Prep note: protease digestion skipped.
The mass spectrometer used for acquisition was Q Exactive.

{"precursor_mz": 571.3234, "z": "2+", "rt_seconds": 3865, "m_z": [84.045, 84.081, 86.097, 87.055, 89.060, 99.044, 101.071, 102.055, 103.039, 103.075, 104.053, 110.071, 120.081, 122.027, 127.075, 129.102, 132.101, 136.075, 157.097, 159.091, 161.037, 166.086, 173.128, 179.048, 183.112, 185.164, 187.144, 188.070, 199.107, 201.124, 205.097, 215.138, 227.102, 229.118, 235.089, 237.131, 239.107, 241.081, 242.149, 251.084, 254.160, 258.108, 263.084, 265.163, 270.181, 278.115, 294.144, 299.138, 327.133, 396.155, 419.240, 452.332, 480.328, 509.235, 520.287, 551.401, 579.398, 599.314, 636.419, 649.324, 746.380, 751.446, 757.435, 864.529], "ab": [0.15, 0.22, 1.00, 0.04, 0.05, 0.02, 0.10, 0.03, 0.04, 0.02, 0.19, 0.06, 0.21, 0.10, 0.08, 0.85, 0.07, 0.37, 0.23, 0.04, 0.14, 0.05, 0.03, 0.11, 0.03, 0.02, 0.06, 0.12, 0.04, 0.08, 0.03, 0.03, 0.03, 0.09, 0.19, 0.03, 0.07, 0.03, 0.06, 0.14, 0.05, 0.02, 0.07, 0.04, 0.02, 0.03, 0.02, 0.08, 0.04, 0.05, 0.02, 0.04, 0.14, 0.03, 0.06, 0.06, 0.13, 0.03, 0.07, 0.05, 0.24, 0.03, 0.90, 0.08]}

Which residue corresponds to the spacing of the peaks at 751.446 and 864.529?
The residue matching the gap of 113.083 is leucine or isoleucine (L/I), residue mass 113.084.

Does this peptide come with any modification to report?
No.

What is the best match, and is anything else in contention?
GVLDPRLLVGC
Certainty: almost certain
Other possibilities: none found

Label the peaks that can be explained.
- y1, 122.027
- y2, 179.048
- y3, 278.115
- y7, 757.435
- b2, 157.097
- b3, 270.181
- b7, 751.446
- b8, 864.529
- y2-18, 161.037
- a2, 129.102
- int LD-28, 201.124
- int LD, 229.118
- int PR, 254.160
- int PRLL, 480.328
- int PRLLV, 579.398
- int PRLLVG, 636.419
- imm L/I, 86.097

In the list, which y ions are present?
y1, y2, y3 and y7.

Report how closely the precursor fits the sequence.
That is an error of -0.2 ppm, since the calculated m/z is 571.3235.